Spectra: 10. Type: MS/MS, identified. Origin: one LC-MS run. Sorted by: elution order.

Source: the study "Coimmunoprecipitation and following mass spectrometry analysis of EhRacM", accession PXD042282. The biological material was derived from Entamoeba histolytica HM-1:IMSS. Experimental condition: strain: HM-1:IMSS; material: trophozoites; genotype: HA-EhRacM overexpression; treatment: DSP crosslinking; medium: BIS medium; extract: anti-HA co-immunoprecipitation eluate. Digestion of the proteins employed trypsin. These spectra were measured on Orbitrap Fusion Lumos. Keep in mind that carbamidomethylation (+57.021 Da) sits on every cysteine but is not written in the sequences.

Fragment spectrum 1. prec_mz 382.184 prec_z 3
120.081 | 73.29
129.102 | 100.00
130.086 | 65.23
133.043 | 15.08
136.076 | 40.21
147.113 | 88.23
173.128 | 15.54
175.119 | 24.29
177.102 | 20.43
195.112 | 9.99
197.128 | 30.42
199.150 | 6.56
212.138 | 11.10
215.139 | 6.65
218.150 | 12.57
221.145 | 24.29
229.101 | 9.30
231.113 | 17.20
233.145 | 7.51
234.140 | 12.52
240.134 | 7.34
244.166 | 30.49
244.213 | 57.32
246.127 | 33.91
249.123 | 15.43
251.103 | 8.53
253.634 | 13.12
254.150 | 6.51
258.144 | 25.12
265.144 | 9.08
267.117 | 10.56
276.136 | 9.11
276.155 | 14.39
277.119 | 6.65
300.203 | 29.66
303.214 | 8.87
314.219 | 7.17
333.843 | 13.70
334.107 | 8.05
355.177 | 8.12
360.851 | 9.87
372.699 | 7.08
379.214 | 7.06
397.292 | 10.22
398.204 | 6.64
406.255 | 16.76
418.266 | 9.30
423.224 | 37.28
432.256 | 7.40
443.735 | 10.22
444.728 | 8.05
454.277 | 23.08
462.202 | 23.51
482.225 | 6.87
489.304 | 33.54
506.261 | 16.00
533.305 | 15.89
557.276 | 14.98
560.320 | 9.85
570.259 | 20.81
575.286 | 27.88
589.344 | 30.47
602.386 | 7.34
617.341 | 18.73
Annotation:
ion	m/z
y1	147.11
y2	276.16
y3	423.22
y4	570.26
b2	276.14
b4	462.20
b5	575.29
y1-H2O	129.10
y1-NH3	130.09
y2-H2O	258.14
y4-CH4SO	506.26
y4-NH3^2	277.12
b2-CH4SO	212.14
b4-CH4SO	398.20
b5-H2O	557.28
p-CH4SO^3	360.85
internal M(ox)GE	334.11
immonium F	120.08
Top hit: KM(ox)GEIM(ox)FEK
Conf.: very high, 99%
Monoisotopic mass: 1143.5304 Da | Stretches of unproven order: K1-M2, G3-E4

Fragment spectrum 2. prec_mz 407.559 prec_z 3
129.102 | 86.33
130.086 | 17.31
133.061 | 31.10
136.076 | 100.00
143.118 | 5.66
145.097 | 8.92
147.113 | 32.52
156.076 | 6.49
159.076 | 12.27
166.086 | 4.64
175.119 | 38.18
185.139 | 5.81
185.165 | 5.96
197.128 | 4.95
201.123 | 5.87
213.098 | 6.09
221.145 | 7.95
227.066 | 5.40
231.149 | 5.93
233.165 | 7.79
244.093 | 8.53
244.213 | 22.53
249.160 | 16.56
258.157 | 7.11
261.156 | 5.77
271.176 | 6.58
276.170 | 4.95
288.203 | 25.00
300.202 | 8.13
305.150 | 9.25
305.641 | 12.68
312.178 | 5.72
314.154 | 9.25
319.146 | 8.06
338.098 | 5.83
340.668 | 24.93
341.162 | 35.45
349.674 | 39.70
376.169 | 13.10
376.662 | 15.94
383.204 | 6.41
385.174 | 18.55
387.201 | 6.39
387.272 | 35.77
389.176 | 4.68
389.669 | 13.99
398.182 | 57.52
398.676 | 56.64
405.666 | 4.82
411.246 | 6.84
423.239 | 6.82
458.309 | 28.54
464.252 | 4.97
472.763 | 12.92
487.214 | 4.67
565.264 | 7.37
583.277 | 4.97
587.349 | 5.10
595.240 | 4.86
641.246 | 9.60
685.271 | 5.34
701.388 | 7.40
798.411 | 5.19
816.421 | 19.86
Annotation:
ion	m/z
y1	175.12
y2	288.20
y3	387.27
y4	458.31
y5	587.35
y6	701.39
y7	816.42
y8^2	472.76
y2-NH3	271.18
y4-NH3^2	221.15
y7-H2O	798.41
y8-NH3^2	464.25
a2	249.16
internal KDNE	487.21
immonium Y	136.08
Top hit: YLKDNEAVLR
Conf.: very high, 99%
Monoisotopic mass: 1219.6561 Da | Stretches of unproven order: Y1-L2

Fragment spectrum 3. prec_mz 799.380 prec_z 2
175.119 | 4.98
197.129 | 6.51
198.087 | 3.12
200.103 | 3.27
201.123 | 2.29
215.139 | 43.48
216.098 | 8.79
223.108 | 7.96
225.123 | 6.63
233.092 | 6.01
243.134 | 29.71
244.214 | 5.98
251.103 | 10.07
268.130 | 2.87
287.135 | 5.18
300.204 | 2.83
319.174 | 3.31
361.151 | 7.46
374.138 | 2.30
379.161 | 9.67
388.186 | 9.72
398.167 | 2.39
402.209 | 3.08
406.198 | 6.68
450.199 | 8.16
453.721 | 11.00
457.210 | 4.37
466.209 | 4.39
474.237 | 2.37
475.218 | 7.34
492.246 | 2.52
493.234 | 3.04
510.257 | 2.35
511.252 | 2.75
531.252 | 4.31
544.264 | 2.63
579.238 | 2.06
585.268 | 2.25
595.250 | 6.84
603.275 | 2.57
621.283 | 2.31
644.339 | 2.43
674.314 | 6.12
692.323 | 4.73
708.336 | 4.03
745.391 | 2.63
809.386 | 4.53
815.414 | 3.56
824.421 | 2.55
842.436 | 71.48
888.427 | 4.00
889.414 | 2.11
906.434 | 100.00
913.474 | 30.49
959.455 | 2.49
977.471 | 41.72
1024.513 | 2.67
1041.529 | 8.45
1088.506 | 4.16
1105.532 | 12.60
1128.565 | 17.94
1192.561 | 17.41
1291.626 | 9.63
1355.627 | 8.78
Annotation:
ion	m/z
y1	175.12
y3	319.17
y4	466.21
y5	595.25
y6	708.34
y7	809.39
y8	906.43
y8^2	453.72
y9	977.47
y10	1105.53
y11	1192.56
y12	1355.63
b2	243.13
b3	406.20
b4	493.23
b5	621.28
b6	692.32
y4-CH4SO	402.21
y5-CH4SO	531.25
y6-CH4SO	644.34
y8-CH4SO	842.44
y8-H2O	888.43
y8-NH3	889.41
y9-CH4SO	913.47
y9-H2O	959.46
y10-CH4SO	1041.53
y10-NH3	1088.51
y10-H2O^2	544.26
y11-CH4SO	1128.57
y12-CH4SO	1291.63
b2-H2O	225.12
b3-H2O	388.19
b4-H2O	475.22
b5-H2O	603.28
b6-H2O	674.31
a2	215.14
internal SQ-H2O	198.09
internal QA	200.10
internal SQ	216.10
internal YS-CO	223.11
internal YS-H2O	233.09
internal YS	251.10
internal SQA	287.14
internal YSQ-H2O	361.15
internal YSQ	379.16
internal YSQA	450.20
internal IYSQ	492.25
Top hit: EIYSQAPTLEM(ox)GSR
Conf.: very high, 99%
Monoisotopic mass: 1596.7454 Da | Stretches of unproven order: E1-I2, G12-S13

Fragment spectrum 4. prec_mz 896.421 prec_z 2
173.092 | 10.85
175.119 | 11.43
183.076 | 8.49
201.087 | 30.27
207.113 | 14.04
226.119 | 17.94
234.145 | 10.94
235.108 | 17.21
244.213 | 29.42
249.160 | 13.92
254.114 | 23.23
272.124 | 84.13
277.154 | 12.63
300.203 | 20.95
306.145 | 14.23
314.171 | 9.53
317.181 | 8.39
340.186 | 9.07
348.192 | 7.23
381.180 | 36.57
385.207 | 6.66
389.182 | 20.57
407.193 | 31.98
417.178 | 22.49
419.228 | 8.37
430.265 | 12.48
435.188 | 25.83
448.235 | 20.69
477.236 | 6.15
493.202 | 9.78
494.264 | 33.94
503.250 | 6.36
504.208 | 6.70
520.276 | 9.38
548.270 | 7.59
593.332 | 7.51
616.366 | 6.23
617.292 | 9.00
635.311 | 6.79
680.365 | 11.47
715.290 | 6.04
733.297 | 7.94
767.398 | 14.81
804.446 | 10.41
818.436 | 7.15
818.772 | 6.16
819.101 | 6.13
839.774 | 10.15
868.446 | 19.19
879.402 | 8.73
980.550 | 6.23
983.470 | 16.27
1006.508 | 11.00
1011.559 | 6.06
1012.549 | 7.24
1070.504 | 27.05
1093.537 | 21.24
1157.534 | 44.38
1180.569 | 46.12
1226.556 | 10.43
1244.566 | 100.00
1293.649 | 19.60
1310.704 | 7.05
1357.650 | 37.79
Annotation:
ion	m/z
y2	234.15
y3	381.18
y4	494.26
y5	593.33
y6	680.37
y7	767.40
y8	868.45
y9	983.47
y10	1070.50
y11	1157.53
y12	1244.57
y13	1357.65
b2	201.09
b3	272.12
b4	435.19
b5	548.27
y3-CH4SO	317.18
y4-CH4SO	430.27
y4-NH3	477.24
y6-CH4SO	616.37
y8-CH4SO	804.45
y10-CH4SO	1006.51
y11-CH4SO	1093.54
y12-CH4SO	1180.57
y12-H2O	1226.56
y13-CH4SO	1293.65
b2-H2O	183.08
b3-H2O	254.11
b4-H2O	417.18
b6-H2O	617.29
a2	173.09
a4	407.19
a5	520.28
internal AY-CO	207.11
internal AY	235.11
internal YL-CO	249.16
internal YL	277.15
internal AAY	306.15
internal AYL	348.19
internal AAYL	419.23
Top hit: EAAYLSSSDTSSVIM(ox)SK
Conf.: very high, 99%
Monoisotopic mass: 1790.8244 Da | Stretches of unproven order: E1-A2, S16-K17

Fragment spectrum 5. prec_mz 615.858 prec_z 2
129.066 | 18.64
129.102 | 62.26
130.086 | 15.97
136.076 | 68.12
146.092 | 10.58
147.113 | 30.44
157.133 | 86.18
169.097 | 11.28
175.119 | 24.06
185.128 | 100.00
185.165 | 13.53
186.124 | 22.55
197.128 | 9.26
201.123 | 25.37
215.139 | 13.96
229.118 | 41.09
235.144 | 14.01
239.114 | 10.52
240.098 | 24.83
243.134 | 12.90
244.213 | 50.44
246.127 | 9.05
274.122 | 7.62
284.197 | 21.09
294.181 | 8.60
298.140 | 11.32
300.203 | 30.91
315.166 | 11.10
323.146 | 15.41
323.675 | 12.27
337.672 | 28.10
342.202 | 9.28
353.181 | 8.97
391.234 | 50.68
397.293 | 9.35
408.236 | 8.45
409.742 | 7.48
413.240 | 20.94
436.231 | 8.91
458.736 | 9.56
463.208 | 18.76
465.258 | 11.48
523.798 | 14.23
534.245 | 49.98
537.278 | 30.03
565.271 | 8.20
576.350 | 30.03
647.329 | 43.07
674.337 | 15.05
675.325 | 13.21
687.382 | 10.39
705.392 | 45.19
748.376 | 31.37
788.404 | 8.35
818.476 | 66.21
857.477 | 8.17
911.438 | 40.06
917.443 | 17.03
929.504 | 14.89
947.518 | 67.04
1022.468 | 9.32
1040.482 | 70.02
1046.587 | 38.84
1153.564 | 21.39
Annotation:
ion	m/z
y1	147.11
y2	294.18
y3	391.23
y5	576.35
y6	705.39
y7	818.48
y7^2	409.74
y8	947.52
y9	1046.59
y9^2	523.80
b2	185.13
b3	284.20
b4	413.24
y1-H2O	129.10
y1-NH3	130.09
y6-H2O	687.38
y8-H2O	929.50
y8-H2O^2	465.26
a2	157.13
internal EGK	315.17
internal LVE	342.20
Top hit: ALVEIEGKPFK
Conf.: very high, 99%
Monoisotopic mass: 1229.7020 Da | Stretches of unproven order: A1-L2, G7-K8
Probable co-eluting peptide: QQIANHIEYTLACQR (3+, m/z 615.64): y1 175.12, y3 463.21, y4 534.25, y5 647.33, y6 748.38, y7 911.44, y8 1040.48, y9 1153.56

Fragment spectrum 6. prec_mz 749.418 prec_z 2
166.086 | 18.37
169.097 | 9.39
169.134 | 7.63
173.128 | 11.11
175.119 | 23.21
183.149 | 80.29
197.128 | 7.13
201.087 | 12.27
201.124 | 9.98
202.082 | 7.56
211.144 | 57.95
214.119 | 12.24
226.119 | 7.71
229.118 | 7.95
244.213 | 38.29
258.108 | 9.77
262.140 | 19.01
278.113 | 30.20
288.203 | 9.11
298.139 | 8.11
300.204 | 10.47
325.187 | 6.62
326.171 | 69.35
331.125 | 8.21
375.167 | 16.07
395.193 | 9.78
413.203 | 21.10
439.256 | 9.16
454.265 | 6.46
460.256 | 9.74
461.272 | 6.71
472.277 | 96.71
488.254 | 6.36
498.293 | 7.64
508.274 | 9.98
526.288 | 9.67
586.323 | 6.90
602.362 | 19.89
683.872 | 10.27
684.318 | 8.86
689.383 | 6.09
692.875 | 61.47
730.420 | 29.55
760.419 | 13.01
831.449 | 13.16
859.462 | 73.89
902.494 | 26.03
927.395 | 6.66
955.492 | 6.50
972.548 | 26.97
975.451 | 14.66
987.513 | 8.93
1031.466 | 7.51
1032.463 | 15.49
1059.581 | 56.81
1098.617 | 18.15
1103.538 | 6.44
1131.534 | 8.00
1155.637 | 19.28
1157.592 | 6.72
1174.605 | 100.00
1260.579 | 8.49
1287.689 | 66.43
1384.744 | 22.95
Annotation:
ion	m/z
y1	175.12
y2	288.20
y5	602.36
y6	730.42
y7	859.46
y8	972.55
y9	1059.58
y10	1174.61
y11	1287.69
y12	1384.74
y12^2	692.88
b2	211.14
b4	439.26
b5	526.29
y12-H2O^2	683.87
b5-H2O	508.27
a2	183.15
a5	498.29
internal SI-CO	173.13
internal SI	201.12
internal LD	229.12
internal EQ	258.11
internal PLD	326.17
internal PLDS	413.20
Top hit: IPLDSIEQSQVLR
Conf.: very high, 99%
Monoisotopic mass: 1496.8199 Da | Stretches of unproven order: S9-V11
Probable co-eluting peptide: AAAEGPVAAAIDASGVK (2+, m/z 749.40): b3 214.12, y5 461.27, y7 689.38, y8 760.42, y10 902.49, y12 1098.62, y13 1155.64

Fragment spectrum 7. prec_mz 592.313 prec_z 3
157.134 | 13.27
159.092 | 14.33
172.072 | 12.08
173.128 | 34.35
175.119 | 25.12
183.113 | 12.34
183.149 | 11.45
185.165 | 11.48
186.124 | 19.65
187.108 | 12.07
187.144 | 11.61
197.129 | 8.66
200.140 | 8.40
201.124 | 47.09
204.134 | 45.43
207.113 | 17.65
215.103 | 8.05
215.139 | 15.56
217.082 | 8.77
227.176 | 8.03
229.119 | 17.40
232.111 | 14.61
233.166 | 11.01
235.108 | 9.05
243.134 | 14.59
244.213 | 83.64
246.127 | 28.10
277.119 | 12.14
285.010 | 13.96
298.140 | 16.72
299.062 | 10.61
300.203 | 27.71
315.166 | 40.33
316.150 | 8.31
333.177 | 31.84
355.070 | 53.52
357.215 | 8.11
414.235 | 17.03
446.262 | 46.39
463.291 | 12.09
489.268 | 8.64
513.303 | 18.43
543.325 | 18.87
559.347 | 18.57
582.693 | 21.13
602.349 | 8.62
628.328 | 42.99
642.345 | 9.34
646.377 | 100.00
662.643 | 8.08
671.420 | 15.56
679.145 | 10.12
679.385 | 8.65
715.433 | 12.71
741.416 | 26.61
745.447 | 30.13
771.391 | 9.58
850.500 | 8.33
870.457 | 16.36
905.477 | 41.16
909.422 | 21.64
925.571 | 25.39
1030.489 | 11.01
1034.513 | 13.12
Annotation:
ion	m/z
y2	204.13
y3	333.18
y4	446.26
y5	559.35
y6	646.38
y7	745.45
y8	905.48
y9	1034.51
b2	186.12
b3	315.17
b4	414.24
b5	513.30
b6	628.33
b7	741.42
b8	870.46
b9	1030.49
y2-NH3	187.11
y3-NH3	316.15
b3-NH3	298.14
internal SI-CO	173.13
internal SI-H2O	183.11
internal SI	201.12
internal VD	215.10
internal IE-CO	215.14
internal II	227.18
internal EV	229.12
internal IE	243.13
internal KEV	357.22
Top hit: GKEVVDIECVSIIEGK
Conf.: very high, 99%
Monoisotopic mass: 1773.9183 Da | Stretches of unproven order: G1-K2, G15-K16

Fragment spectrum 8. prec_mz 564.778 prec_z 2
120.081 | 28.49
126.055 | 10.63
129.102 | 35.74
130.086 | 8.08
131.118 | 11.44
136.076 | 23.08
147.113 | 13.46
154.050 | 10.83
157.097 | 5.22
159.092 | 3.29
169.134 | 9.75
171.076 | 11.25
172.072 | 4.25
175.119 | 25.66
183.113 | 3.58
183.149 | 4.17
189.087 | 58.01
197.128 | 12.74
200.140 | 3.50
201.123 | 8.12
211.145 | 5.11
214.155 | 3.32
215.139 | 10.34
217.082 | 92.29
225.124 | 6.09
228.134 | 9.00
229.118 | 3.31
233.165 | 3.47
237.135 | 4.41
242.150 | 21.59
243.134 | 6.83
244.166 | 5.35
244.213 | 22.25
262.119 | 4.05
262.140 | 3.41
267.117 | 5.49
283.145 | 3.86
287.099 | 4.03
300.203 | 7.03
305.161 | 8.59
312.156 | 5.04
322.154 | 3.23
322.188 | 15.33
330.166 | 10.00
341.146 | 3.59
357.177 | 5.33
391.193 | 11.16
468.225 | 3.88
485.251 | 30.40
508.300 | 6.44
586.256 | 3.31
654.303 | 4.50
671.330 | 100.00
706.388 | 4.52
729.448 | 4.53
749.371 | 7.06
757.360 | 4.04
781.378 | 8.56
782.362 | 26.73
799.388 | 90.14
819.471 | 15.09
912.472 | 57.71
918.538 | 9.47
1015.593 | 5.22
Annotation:
ion	m/z
y1	175.12
y2	322.19
y3	485.25
y4	671.33
y5	799.39
y6	912.47
b2	217.08
b3	330.17
y2-NH3	305.16
y3-NH3	468.23
y4-NH3	654.30
y5-NH3	782.36
b3-H2O	312.16
a2	189.09
internal IQ-CO	214.16
internal EI-CO	215.14
internal EI-H2O	225.12
internal IQ	242.15
internal EI	243.13
immonium F	120.08
immonium Y	136.08
immonium W	159.09
Top hit: SEIQWYFR
Conf.: very high, 99%
Monoisotopic mass: 1127.5400 Da | Stretches of unproven order: S1-E2

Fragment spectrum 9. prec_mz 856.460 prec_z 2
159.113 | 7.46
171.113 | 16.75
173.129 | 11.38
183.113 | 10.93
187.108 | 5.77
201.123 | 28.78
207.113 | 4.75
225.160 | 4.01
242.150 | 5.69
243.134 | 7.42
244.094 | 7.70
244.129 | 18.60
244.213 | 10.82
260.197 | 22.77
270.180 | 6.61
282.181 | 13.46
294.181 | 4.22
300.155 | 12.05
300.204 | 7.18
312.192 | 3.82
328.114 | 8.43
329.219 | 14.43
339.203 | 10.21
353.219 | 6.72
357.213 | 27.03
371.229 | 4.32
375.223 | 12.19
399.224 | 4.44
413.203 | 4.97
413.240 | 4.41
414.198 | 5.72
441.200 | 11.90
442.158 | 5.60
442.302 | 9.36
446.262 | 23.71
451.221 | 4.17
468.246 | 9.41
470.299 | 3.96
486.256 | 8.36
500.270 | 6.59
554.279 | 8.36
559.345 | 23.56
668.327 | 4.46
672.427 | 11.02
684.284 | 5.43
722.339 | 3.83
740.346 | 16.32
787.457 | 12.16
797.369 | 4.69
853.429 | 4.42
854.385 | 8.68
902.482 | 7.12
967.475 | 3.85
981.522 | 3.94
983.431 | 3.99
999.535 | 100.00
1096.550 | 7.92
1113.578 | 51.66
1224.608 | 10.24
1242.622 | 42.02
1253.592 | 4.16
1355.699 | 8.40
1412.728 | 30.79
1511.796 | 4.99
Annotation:
ion	m/z
y2	260.20
y3	375.22
y4	446.26
y5	559.35
y6	672.43
y7	787.46
y8	902.48
y9	999.54
y9^2	500.27
y10	1113.58
y11	1242.62
y12	1355.70
y13	1412.73
y14	1511.80
b2	201.12
b4	357.21
b5	470.30
y9-H2O	981.52
y10-NH3	1096.55
y11-H2O	1224.61
b2-H2O	183.11
b3-H2O	282.18
b4-H2O	339.20
a2	173.13
a4	329.22
a5	442.30
internal SV-CO	159.11
internal GL	171.11
internal SV	187.11
internal LE	243.13
internal EN	244.09
internal SVG	244.13
internal VGL	270.18
internal GLE	300.16
internal PDD	328.11
internal VGLE	399.22
internal DIIA	413.24
internal GLEN	414.20
internal PDDI	441.20
internal NPDD	442.16
internal PDDII	554.28
Top hit: ISVGLENPDDIIADLK
Conf.: very high, 99%
Monoisotopic mass: 1710.9040 Da | Stretches of unproven order: I1-S2, L15-K16

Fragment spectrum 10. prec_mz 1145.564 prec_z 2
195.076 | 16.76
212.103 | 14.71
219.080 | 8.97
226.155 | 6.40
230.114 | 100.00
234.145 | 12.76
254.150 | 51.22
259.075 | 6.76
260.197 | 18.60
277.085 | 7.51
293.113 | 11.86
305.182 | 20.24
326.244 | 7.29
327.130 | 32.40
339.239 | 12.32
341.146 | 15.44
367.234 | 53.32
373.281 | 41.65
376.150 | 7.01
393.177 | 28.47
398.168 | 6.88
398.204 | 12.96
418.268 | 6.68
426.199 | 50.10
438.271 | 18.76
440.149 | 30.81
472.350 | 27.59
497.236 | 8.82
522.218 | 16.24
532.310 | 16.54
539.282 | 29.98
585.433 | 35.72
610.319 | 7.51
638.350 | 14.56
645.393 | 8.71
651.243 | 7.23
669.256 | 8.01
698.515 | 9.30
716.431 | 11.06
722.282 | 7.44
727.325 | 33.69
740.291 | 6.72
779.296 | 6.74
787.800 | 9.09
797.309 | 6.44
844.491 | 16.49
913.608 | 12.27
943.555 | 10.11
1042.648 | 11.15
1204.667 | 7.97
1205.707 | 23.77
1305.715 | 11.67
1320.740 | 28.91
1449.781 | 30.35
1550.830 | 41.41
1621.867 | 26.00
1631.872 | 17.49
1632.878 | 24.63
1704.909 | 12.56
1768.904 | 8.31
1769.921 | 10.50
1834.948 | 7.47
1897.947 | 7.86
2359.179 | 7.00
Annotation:
ion	m/z
y2	260.20
y3	373.28
y4	472.35
y5	585.43
y6	698.52
y8	913.61
y9	1042.65
y10	1205.71
y11	1320.74
y12	1449.78
y13	1550.83
y14	1621.87
y15	1768.90
y16	1897.95
b2	230.11
b3	393.18
b4	522.22
b5	669.26
b6	740.29
y15-CH4SO	1704.91
b2-H2O	212.10
b3-NH3	376.15
b5-H2O	651.24
b6-H2O	722.28
internal M(ox)A	219.08
internal EM(ox)-H2O	259.08
internal EM(ox)	277.09
internal YE	293.11
internal ILV	326.24
internal YEM(ox)	440.15
y15 M+1	1769.92
Top hit: TQYEM(ox)ATEDYENTILVLLK
Conf.: very high, 99%
Monoisotopic mass: 2289.1086 Da | Stretches of unproven order: T1-Q2, N12-T13, L18-K19